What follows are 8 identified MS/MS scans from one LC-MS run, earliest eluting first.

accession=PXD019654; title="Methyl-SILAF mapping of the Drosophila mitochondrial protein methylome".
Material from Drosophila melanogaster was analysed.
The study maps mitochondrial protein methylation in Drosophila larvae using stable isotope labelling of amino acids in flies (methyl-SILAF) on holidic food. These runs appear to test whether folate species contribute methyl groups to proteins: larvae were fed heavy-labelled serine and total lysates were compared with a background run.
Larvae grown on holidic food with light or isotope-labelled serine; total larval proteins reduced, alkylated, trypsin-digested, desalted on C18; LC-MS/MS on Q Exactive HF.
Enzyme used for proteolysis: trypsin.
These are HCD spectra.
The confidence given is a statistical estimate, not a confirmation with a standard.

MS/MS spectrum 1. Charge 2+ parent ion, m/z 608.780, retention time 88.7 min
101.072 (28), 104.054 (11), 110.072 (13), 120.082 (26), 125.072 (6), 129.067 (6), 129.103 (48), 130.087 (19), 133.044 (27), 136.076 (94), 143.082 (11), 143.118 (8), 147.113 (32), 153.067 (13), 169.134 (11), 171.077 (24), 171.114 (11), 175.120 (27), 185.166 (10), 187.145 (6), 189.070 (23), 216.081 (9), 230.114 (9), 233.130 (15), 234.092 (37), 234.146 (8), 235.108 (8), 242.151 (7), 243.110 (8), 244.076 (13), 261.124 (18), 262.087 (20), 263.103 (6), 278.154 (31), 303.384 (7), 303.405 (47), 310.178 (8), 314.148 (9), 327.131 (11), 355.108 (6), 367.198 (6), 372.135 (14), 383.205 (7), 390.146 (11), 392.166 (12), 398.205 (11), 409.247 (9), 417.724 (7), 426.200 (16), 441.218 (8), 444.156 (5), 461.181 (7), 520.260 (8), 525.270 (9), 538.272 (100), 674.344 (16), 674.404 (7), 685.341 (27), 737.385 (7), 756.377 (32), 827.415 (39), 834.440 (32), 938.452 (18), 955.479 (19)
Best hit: C[+57.0215]TQAAFPYMK (prob. 99%)
Peaks accounted for:
101.072 28 imm. Q
104.054 11 imm. M
110.072 13 n/a
120.082 26 imm. F
125.072 6 n/a
129.067 6 n/a
129.103 48 y1-H2O+
130.087 19 y1-NH3+
133.044 27 a1+
136.076 94 imm. Y
143.082 11 int(AA)
143.118 8 n/a
147.113 32 y1+
153.067 13 n/a
169.134 11 n/a
171.077 24 n/a
171.114 11 n/a
175.120 27 n/a
185.166 10 n/a
187.145 6 n/a
189.070 23 n/a
216.081 9 n/a
230.114 9 int(TQ)
233.130 15 n/a
234.092 37 a2+
234.146 8 n/a
235.108 8 n/a
242.151 7 n/a
243.110 8 n/a
244.076 13 b2-H2O+
261.124 18 y2-NH3+
262.087 20 b2+
263.103 6 n/a
278.154 31 y2+
303.384 7 n/a
303.405 47 n/a
310.178 8 n/a
314.148 9 n/a
327.131 11 n/a
355.108 6 n/a
367.198 6 n/a
372.135 14 b3-H2O+
383.205 7 n/a
390.146 11 b3+
392.166 12 int(PYM)
398.205 11 n/a
409.247 9 n/a
417.724 7 n/a
426.200 16 n/a
441.218 8 y3+
444.156 5 b4-NH3+
461.181 7 b4+
520.260 8 y4-H2O+
525.270 9 n/a
538.272 100 y4+
674.344 16 n/a
674.404 7 n/a
685.341 27 y5+
737.385 7 n/a
756.377 32 y6+
827.415 39 y7+
834.440 32 n/a
938.452 18 y8-NH3+
955.479 19 y8+

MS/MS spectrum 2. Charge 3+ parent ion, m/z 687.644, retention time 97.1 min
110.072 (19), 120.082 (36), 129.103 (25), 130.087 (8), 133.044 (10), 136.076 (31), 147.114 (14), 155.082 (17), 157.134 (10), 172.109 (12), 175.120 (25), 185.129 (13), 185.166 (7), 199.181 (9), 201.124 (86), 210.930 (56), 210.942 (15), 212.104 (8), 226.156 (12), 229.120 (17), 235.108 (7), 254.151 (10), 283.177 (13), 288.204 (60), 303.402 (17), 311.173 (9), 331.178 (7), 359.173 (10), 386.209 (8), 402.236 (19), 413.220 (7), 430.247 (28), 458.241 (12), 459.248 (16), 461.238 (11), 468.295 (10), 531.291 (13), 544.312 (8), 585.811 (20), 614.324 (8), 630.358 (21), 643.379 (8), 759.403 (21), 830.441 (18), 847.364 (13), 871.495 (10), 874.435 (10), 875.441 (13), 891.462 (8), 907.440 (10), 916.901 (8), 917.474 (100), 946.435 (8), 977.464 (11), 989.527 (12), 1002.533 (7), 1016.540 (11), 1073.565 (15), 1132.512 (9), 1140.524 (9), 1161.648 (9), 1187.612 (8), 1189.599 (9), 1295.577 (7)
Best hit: DISDPTHYWVC[+57.0215]PEGQEK (prob. 90%)
Peaks accounted for:
110.072 19 imm. H
120.082 36 n/a
129.103 25 y1-H2O+
130.087 8 y1-NH3+
133.044 10 imm. C(cam)
136.076 31 imm. Y
147.114 14 y1+
155.082 17 n/a
157.134 10 n/a
172.109 12 n/a
175.120 25 n/a
185.129 13 n/a
185.166 7 n/a
199.181 9 n/a
201.124 86 a2+
210.930 56 n/a
210.942 15 n/a
212.104 8 n/a
226.156 12 n/a
229.120 17 b2+
235.108 7 n/a
254.151 10 n/a
283.177 13 n/a
288.204 60 n/a
303.402 17 n/a
311.173 9 n/a
331.178 7 n/a
359.173 10 n/a
386.209 8 y3-H2O+
402.236 19 n/a
413.220 7 n/a
430.247 28 n/a
458.241 12 n/a
459.248 16 n/a
461.238 11 y4+
468.295 10 n/a
531.291 13 n/a
544.312 8 n/a
585.811 20 n/a
614.324 8 n/a
630.358 21 n/a
643.379 8 n/a
759.403 21 n/a
830.441 18 n/a
847.364 13 y7+
871.495 10 n/a
874.435 10 n/a
875.441 13 n/a
891.462 8 n/a
907.440 10 n/a
916.901 8 y15++
917.474 100 n/a
946.435 8 y8+
977.464 11 n/a
989.527 12 n/a
1002.533 7 n/a
1016.540 11 n/a
1073.565 15 n/a
1132.512 9 y9+
1140.524 9 n/a
1161.648 9 n/a
1187.612 8 n/a
1189.599 9 n/a
1295.577 7 y10+
Further peaks fit a co-eluting peptide: FGPGVSAEVGADLR (2+, m/z 687.86): 175.120: y1+, 288.204: y2+, 359.173: b4+, 458.241: b5+, 531.291: y5+, 630.358: y6+, 759.403: y7+, 830.441: y8+, 917.474: y9+, 1016.540: y10+, 1073.565: y11+

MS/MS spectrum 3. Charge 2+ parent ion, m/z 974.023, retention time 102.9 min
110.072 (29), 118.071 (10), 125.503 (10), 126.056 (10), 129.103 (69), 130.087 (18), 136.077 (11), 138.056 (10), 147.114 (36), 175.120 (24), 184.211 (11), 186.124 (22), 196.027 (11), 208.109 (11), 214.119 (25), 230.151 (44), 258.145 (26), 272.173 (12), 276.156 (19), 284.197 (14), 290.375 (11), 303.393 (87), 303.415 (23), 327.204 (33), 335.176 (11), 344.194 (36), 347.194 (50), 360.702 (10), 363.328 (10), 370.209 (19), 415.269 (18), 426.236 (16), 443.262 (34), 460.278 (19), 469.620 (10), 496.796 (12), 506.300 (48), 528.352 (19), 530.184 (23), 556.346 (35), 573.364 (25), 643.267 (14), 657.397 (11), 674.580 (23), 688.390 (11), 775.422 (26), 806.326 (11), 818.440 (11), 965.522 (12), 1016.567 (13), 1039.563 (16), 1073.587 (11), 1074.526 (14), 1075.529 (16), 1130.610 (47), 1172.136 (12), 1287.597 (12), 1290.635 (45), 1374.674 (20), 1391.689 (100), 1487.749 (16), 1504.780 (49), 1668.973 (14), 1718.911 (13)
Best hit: TKNVLTC[+57.0215]GGLQSDLLAEK (prob. 99%)
Peaks accounted for:
110.072 29 n/a
118.071 10 n/a
125.503 10 n/a
126.056 10 n/a
129.103 69 y1-H2O+
130.087 18 y1-NH3+
136.077 11 n/a
138.056 10 n/a
147.114 36 y1+
175.120 24 n/a
184.211 11 n/a
186.124 22 int(NV-CO)
196.027 11 n/a
208.109 11 n/a
214.119 25 int(NV)
230.151 44 b2+
258.145 26 y2-H2O+
272.173 12 n/a
276.156 19 y2+
284.197 14 n/a
290.375 11 n/a
303.393 87 n/a
303.415 23 n/a
327.204 33 int(NVL)
335.176 11 n/a
344.194 36 b3+
347.194 50 y3+
360.702 10 n/a
363.328 10 n/a
370.209 19 n/a
415.269 18 a4+
426.236 16 b4-NH3+
443.262 34 b4+
460.278 19 y4+
469.620 10 n/a
496.796 12 n/a
506.300 48 n/a
528.352 19 a5+
530.184 23 n/a
556.346 35 b5+
573.364 25 y5+
643.267 14 n/a
657.397 11 b6+
674.580 23 n/a
688.390 11 y6+
775.422 26 y7+
806.326 11 n/a
818.440 11 n/a
965.522 12 n/a
1016.567 13 y9+
1039.563 16 n/a
1073.587 11 y10+
1074.526 14 n/a
1075.529 16 n/a
1130.610 47 y11+
1172.136 12 n/a
1287.597 12 n/a
1290.635 45 y12+
1374.674 20 b13+
1391.689 100 y13+
1487.749 16 b14+
1504.780 49 y14+
1668.973 14 n/a
1718.911 13 n/a

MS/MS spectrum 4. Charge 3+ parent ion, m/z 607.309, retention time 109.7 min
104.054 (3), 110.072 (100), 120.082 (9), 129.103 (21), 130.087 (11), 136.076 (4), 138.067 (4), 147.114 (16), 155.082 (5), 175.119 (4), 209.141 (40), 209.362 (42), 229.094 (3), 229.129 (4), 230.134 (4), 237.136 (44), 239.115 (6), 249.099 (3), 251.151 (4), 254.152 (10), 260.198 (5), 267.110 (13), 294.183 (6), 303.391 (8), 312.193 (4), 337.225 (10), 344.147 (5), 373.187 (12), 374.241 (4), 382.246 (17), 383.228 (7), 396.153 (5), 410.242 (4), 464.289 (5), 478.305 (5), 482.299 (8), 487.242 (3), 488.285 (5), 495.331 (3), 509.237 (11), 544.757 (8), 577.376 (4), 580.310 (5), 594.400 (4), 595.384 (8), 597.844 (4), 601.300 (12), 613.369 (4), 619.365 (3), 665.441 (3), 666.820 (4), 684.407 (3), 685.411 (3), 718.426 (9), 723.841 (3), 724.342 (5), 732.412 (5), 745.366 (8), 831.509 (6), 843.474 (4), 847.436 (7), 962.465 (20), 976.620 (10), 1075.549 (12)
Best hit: HEEIVHIDDLMNNIK (prob. 99%)
Peaks accounted for:
104.054 3 imm. M
110.072 100 imm. H
120.082 9 n/a
129.103 21 y1-H2O+
130.087 11 y1-NH3+
136.076 4 n/a
138.067 4 n/a
147.114 16 y1+
155.082 5 n/a
175.119 4 n/a
209.141 40 int(VH-CO)
209.362 42 n/a
229.094 3 int(NN)
229.129 4 n/a
230.134 4 n/a
237.136 44 int(VH)
239.115 6 a2+
249.099 3 b2-H2O+
251.151 4 int(HI)
254.152 10 n/a
260.198 5 y2+
267.110 13 b2+
294.183 6 n/a
303.391 8 n/a
312.193 4 n/a
337.225 10 n/a
344.147 5 int(IDD)
373.187 12 b6++
374.241 4 y3+
382.246 17 n/a
383.228 7 n/a
396.153 5 b3+
410.242 4 n/a
464.289 5 n/a
478.305 5 n/a
482.299 8 n/a
487.242 3 b8++
488.285 5 y4+
495.331 3 n/a
509.237 11 b4+
544.757 8 b9++
577.376 4 n/a
580.310 5 n/a
594.400 4 n/a
595.384 8 n/a
597.844 4 n/a
601.300 12 b10++
613.369 4 n/a
619.365 3 n/a
665.441 3 n/a
666.820 4 b11++
684.407 3 n/a
685.411 3 n/a
718.426 9 n/a
723.841 3 b12++
724.342 5 b12++ isotope
732.412 5 y6+
745.366 8 b6+
831.509 6 n/a
843.474 4 n/a
847.436 7 y7+
962.465 20 y8+
976.620 10 n/a
1075.549 12 y9+

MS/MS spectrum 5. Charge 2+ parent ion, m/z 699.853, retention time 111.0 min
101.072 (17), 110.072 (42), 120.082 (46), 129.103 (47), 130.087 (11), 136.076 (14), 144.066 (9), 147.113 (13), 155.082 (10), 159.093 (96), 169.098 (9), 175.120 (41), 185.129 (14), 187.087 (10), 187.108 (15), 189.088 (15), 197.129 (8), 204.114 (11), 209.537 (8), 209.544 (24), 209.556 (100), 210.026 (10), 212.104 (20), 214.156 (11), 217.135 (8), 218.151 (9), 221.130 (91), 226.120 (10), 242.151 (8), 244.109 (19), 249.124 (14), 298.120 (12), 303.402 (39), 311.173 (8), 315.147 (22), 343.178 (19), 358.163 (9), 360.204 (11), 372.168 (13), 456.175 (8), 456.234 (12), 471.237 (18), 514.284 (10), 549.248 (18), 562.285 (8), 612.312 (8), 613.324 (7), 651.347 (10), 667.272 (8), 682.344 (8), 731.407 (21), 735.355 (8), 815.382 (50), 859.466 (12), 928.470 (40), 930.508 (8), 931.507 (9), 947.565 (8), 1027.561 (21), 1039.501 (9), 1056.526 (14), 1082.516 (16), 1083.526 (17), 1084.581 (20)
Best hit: VGWQIDPFGHSR (prob. 90%)
Peaks accounted for:
101.072 17 imm. Q
110.072 42 imm. H
120.082 46 imm. F
129.103 47 a2+
130.087 11 n/a
136.076 14 n/a
144.066 9 n/a
147.113 13 n/a
155.082 10 n/a
159.093 96 imm. W
169.098 9 n/a
175.120 41 y1+
185.129 14 n/a
187.087 10 n/a
187.108 15 n/a
189.088 15 n/a
197.129 8 n/a
204.114 11 n/a
209.537 8 n/a
209.544 24 n/a
209.556 100 n/a
210.026 10 n/a
212.104 20 n/a
214.156 11 n/a
217.135 8 n/a
218.151 9 n/a
221.130 91 n/a
226.120 10 n/a
242.151 8 n/a
244.109 19 n/a
249.124 14 n/a
298.120 12 n/a
303.402 39 n/a
311.173 8 n/a
315.147 22 n/a
343.178 19 b3+
358.163 9 n/a
360.204 11 n/a
372.168 13 int(GWQ)
456.175 8 n/a
456.234 12 y4+
471.237 18 b4+
514.284 10 n/a
549.248 18 n/a
562.285 8 n/a
612.312 8 n/a
613.324 7 n/a
651.347 10 n/a
667.272 8 n/a
682.344 8 y6-H2O+
731.407 21 n/a
735.355 8 n/a
815.382 50 y7+
859.466 12 n/a
928.470 40 y8+
930.508 8 n/a
931.507 9 n/a
947.565 8 n/a
1027.561 21 n/a
1039.501 9 y9-NH3+
1056.526 14 y9+
1082.516 16 n/a
1083.526 17 n/a
1084.581 20 n/a

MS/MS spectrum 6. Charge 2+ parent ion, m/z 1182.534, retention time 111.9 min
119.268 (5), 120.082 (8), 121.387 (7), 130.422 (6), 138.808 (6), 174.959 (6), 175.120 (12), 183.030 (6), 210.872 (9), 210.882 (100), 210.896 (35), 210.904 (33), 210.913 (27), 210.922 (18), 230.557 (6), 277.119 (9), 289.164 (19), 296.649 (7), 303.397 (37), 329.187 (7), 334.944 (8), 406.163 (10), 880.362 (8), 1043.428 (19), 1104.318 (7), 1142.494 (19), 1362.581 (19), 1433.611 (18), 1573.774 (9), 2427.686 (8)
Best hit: FEEVQQAVAGYVYGDSTC[+57.0215]GQR (prob. 90%)
Peaks accounted for:
119.268 5 n/a
120.082 8 imm. F
121.387 7 n/a
130.422 6 n/a
138.808 6 n/a
174.959 6 n/a
175.120 12 y1+
183.030 6 n/a
210.872 9 n/a
210.882 100 n/a
210.896 35 n/a
210.904 33 n/a
210.913 27 n/a
210.922 18 n/a
230.557 6 n/a
277.119 9 b2+
289.164 19 n/a
296.649 7 n/a
303.397 37 n/a
329.187 7 n/a
334.944 8 n/a
406.163 10 b3+
880.362 8 y8+
1043.428 19 y9+
1104.318 7 n/a
1142.494 19 y10+
1362.581 19 y12+
1433.611 18 y13+
1573.774 9 n/a
2427.686 8 n/a

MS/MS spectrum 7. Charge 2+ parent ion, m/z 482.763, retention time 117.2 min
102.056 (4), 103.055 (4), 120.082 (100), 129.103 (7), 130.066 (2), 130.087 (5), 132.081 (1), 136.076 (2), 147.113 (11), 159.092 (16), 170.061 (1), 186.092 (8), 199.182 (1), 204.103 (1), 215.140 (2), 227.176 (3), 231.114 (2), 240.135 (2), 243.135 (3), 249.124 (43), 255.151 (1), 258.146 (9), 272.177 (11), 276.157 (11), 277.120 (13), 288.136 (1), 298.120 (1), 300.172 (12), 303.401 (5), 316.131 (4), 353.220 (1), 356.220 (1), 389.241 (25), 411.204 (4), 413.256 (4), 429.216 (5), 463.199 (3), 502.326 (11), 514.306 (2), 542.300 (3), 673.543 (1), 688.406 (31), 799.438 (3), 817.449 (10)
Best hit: FEWILEK (prob. 99%)
Peaks accounted for:
102.056 4 imm. E
103.055 4 n/a
120.082 100 imm. F
129.103 7 y1-H2O+
130.066 2 n/a
130.087 5 y1-NH3+
132.081 1 n/a
136.076 2 n/a
147.113 11 y1+
159.092 16 imm. W
170.061 1 n/a
186.092 8 n/a
199.182 1 int(IL-CO)
204.103 1 n/a
215.140 2 int(LE-CO)
227.176 3 int(IL)
231.114 2 n/a
240.135 2 n/a
243.135 3 int(LE)
249.124 43 a2+
255.151 1 n/a
258.146 9 y2-H2O+
272.177 11 int(WI-CO)
276.157 11 y2+
277.120 13 b2+
288.136 1 int(EW-CO)
298.120 1 int(EW-H2O)
300.172 12 int(WI)
303.401 5 n/a
316.131 4 int(EW)
353.220 1 n/a
356.220 1 int(ILE)
389.241 25 y3+
411.204 4 int(EWI-H2O)
413.256 4 int(WIL)
429.216 5 int(EWI)
463.199 3 b3+
502.326 11 y4+
514.306 2 n/a
542.300 3 int(EWIL)
673.543 1 n/a
688.406 31 y5+
799.438 3 y6-H2O+
817.449 10 y6+

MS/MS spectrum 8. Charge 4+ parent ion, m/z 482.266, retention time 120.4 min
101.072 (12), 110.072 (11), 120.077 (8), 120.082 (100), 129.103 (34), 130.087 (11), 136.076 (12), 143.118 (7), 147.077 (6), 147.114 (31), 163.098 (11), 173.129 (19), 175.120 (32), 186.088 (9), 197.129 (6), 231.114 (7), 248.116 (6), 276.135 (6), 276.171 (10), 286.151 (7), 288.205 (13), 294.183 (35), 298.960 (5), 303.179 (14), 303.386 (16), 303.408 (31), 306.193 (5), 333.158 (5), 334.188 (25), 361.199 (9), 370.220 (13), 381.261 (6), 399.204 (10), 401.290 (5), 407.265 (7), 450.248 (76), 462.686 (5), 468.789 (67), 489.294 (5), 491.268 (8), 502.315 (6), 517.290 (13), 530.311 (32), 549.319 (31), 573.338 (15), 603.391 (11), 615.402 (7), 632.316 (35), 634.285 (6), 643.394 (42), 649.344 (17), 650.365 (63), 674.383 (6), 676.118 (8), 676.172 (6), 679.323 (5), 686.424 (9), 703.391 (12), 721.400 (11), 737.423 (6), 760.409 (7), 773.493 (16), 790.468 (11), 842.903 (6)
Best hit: RVNFDKFGQLATVFQR (prob. 99%)
Peaks accounted for:
101.072 12 imm. Q
110.072 11 n/a
120.077 8 b2-NH3++
120.082 100 imm. F
129.103 34 n/a
130.087 11 n/a
136.076 12 n/a
143.118 7 n/a
147.077 6 n/a
147.114 31 n/a
163.098 11 n/a
173.129 19 n/a
175.120 32 y1+
186.088 9 n/a
197.129 6 n/a
231.114 7 n/a
248.116 6 n/a
276.135 6 n/a
276.171 10 n/a
286.151 7 y2-NH3+
288.205 13 n/a
294.183 35 n/a
298.960 5 n/a
303.179 14 y2+
303.386 16 n/a
303.408 31 n/a
306.193 5 n/a
333.158 5 int(FGQ)
334.188 25 n/a
361.199 9 y6++
370.220 13 b3+
381.261 6 n/a
399.204 10 n/a
401.290 5 n/a
407.265 7 n/a
450.248 76 y3+
462.686 5 n/a
468.789 67 n/a
489.294 5 a4+
491.268 8 n/a
502.315 6 n/a
517.290 13 b4+
530.311 32 n/a
549.319 31 y4+
573.338 15 n/a
603.391 11 n/a
615.402 7 n/a
632.316 35 b5+
634.285 6 n/a
643.394 42 n/a
649.344 17 n/a
650.365 63 y5+
674.383 6 n/a
676.118 8 n/a
676.172 6 n/a
679.323 5 n/a
686.424 9 n/a
703.391 12 y6-H2O+
721.400 11 y6+
737.423 6 n/a
760.409 7 b6+
773.493 16 n/a
790.468 11 n/a
842.903 6 n/a